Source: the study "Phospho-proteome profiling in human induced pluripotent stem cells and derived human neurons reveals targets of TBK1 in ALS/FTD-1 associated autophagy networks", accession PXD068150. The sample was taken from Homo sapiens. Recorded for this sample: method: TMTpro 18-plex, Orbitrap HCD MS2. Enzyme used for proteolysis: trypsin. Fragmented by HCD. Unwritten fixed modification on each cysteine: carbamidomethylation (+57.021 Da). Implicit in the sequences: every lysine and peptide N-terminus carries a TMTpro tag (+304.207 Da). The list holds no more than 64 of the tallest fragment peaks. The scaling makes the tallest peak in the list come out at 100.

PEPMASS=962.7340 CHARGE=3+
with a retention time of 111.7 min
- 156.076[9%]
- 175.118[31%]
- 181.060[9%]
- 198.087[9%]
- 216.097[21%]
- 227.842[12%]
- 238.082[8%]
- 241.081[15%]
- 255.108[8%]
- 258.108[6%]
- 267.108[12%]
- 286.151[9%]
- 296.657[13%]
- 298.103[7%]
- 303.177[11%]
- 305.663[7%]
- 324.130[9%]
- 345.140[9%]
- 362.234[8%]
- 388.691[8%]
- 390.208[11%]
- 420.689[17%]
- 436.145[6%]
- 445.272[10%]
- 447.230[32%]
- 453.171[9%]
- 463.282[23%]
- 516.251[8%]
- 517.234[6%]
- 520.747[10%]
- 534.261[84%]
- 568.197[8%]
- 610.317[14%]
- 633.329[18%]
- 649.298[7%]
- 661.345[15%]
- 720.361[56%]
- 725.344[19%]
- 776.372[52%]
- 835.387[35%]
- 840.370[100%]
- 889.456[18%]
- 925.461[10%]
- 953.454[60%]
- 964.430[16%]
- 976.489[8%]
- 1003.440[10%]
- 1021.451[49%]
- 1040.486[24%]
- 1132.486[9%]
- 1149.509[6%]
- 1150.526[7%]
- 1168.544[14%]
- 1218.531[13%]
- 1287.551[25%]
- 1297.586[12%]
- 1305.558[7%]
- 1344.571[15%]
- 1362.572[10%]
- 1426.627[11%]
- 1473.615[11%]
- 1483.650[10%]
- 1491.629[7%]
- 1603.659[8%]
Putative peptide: GTM[Oxidation]DDISQEEGSS[Phospho]QGEDSVSGSQR
Reliability: 90%
Close rivals: GTM[Oxidation]DDISQEEGS[Phospho]SQGEDSVSGSQR (prob. 5%)
Modifications: oxidation on M3 and phosphorylation on S13; Elemental formula: C102[13C]7H178N31[15N]2O54PS; Calculated monoisotopic mass: 2885.1831 Da; Error: -1.0 ppm; Backbone bonds with an ion: 22 of 23; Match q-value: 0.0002; From protein: Structural maintenance of chromosomes protein 1A (SMC1A, Q14683); Location: 945-968; Taxon: Homo sapiens; Observed mass: 2885.180 Da; Order not shown by the fragments: S12-S13
Matched peaks for the first candidate: y1 175.118, internal SQ-H2O 198.087, internal SQ 216.097, internal QE 258.108, y2-NH3 286.151, y2 303.177, internal SQE 345.140, b1 362.234, y3 390.208, b2-H2O 445.272, y4 447.230, b2 463.282, y5-H2O 516.251, y5-NH3 517.234, y5 534.261, b3 610.317, y6 633.329, b4-CH4SO 661.345, y7 720.361, b4 725.344, b5-CH4SO 776.372, y8 835.387, b5 840.370, b6-CH4SO 889.456, a6 925.461, b6 953.454, y9 964.430, b7-CH4SO 976.489, y10-H2O 1003.440, y10 1021.451, b7 1040.486, y11-NH3 1132.486, y11 1149.509, b8-H2O 1150.526, b8 1168.544, y12-H3PO4 1218.531, b9 1297.586, y13-H3PO4 1305.558, y14-H3PO4 1362.572, b10 1426.627, b11 1483.650, y15-H3PO4 1491.629